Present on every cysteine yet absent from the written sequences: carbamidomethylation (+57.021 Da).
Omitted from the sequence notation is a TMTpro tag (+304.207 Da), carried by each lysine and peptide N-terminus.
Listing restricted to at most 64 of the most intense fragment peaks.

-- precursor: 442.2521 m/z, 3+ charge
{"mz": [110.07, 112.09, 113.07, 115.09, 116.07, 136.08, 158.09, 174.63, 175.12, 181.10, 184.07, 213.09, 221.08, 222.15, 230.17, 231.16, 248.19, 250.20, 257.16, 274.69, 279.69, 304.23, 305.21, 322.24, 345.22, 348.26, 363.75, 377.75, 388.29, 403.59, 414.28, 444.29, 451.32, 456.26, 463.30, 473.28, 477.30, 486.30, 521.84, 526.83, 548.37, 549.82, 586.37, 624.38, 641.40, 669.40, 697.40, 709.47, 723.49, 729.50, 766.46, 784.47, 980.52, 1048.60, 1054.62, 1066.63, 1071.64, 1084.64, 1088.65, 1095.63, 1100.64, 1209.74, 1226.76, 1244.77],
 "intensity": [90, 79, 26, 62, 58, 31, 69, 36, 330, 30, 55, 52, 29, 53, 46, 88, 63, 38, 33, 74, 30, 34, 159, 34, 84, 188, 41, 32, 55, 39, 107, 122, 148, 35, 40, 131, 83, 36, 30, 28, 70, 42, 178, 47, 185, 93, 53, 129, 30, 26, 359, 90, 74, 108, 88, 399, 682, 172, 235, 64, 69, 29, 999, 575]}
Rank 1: RPT(+79.97)LQAVR - confident, 99%
Modified residues: phosphorylation on T3 | Molecular formula: C48[13C]7H99N16[15N]2O17P | Monoisotopic mass: 1323.7349 Da | Explained intensity: 27% | Backbone bonds with an ion: 6 of 7 | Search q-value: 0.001 | From protein: Rho GTPase-activating protein 12 (Arhgap12, A0A8I6AN18) | Location: 634-641 | Species: Rattus norvegicus | Neutral mass: 1323.734 Da | Order not shown by the fragments: A6-V7
Ions assigned: 112.09 = immonium R-NH3 | 158.09 = y1-NH3 | 175.12 = y1 | 231.16 = b1²⁺ | 257.16 = y2-NH3 | 279.69 = b2²⁺ | 305.21 = intact tag | 345.22 = y3 | 377.75 = b4-H3PO4²⁺ | 456.26 = y4-NH3 | 473.28 = y4 | 477.30 = b6-H3PO4²⁺ | 526.83 = b7-H3PO4²⁺ | 586.37 = y5 | 641.40 = b3-H3PO4 | 669.40 = y6-H3PO4 | 766.46 = y7-H3PO4 | 980.52 = b5

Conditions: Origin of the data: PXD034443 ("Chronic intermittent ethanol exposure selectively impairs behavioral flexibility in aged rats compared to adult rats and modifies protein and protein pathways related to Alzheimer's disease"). The biological source of the sample is Rattus norvegicus. Sample conditions: material: hippocampus; time: aged (70 weeks old at start); extract: phosphopeptide enrichment; tmt mix: ethanol gavage and water gavage rats; fraction: 11. The protease here was trypsin. Acquisition instrument: Q Exactive HF.